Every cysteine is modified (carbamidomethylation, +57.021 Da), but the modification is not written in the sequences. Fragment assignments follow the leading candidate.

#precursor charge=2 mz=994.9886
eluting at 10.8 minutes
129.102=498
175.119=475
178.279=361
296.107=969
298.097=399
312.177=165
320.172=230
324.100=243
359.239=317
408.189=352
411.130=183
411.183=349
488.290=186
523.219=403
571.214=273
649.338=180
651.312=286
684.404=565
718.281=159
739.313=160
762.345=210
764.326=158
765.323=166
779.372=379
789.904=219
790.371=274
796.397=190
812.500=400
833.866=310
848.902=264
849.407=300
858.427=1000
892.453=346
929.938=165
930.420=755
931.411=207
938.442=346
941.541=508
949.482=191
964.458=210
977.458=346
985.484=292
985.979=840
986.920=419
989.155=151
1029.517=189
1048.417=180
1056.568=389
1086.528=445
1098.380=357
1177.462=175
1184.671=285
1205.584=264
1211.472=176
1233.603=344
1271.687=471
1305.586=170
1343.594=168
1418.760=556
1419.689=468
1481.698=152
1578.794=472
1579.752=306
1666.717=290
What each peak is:
y1: 175.119
y3: 359.239
b3: 411.183
y4: 488.290
b4: 571.214
y6: 684.404
b5: 718.281
y13^2: 789.904
y7: 812.500
y14^2: 858.427
y15-NH3^2: 929.938
y15^2: 938.442
y8: 941.541
precursor-H2O^2: 985.979
b8: 1048.417
y9: 1056.568
b9: 1177.462
y10: 1184.671
y11: 1271.687
b10: 1305.586
y12: 1418.760
y13: 1578.794
Interpretation: ICHCFSKDEKPVEAIR
Est. probability: 99%
Chemical formula: C85H137N25O26S2
Matched intensity: 40%
Bond coverage: 13 of 15
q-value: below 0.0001
Organism: Mus musculus
Observed mass: 1987.963 Da
Residues whose order the peaks leave open: P11-V12, A14-I15
Likely also present: CYSCGEFGHIQKDCTK, 2+, precursor 995.42. Ions: b2 324.100, y3 408.189, y4 523.219, y5 651.312, y6 779.372, y7 892.453, y8 1029.517, b9 1098.380, y10 1233.603

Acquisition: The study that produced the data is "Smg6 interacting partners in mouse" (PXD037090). Sample organism: Mus musculus. Sample conditions: material: chromatoid body from testis; genotype: control (Smg6 floxed, Ngn3-Cre negative); extract: DDX4 immunoprecipitation (chromatoid body isolation). The protein sample was treated with trypsin for digestion. These are HCD spectra acquired on LTQ Orbitrap Elite.